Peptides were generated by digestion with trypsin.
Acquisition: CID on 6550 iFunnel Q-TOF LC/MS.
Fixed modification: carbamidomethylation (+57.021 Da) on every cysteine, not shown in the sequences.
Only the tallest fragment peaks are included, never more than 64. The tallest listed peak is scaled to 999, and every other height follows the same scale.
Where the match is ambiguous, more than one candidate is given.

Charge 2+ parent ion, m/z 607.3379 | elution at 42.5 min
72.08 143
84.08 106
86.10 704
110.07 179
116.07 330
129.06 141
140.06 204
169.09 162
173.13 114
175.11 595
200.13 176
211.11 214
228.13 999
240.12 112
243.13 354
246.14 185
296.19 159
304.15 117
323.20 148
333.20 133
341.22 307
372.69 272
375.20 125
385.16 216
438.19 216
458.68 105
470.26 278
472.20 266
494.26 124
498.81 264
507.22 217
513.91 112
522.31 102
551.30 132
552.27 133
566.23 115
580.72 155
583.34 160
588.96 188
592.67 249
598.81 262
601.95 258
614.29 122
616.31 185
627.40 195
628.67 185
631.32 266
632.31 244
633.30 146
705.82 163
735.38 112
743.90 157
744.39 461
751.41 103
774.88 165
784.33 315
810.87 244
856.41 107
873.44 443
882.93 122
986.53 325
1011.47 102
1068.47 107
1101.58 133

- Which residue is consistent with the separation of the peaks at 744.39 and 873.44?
  The separation is 129.05, consistent with glutamate (E) at residue mass 129.04.

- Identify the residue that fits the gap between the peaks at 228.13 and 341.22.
  Observed difference: 113.09. Matching residue: leucine or isoleucine (L/I). Residue mass: 113.08.

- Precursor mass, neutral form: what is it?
  With 1.00728 as the proton mass, (m/z − 1.00728) × 2 = 1212.661 Da.

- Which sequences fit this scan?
  LNLEIQQAER
P(correct): 90%

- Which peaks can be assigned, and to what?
  imm(L/I) at 86.10; b2-NH3 at 211.11; b2 at 228.13; b3 at 341.22; y3 at 375.20; b4 at 470.26; b5 at 583.34; precursor-NH3²⁺ at 598.81; y5-NH3 at 614.29; y5 at 631.32; y6 at 744.39; y7-NH3 at 856.41; y7 at 873.44; y8 at 986.53

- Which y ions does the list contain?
  y3, y5, y6, y7 and y8.

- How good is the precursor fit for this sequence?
  Using the theoretical m/z of 607.3304, one obtains an error of +12.3 ppm.

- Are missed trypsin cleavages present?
  No.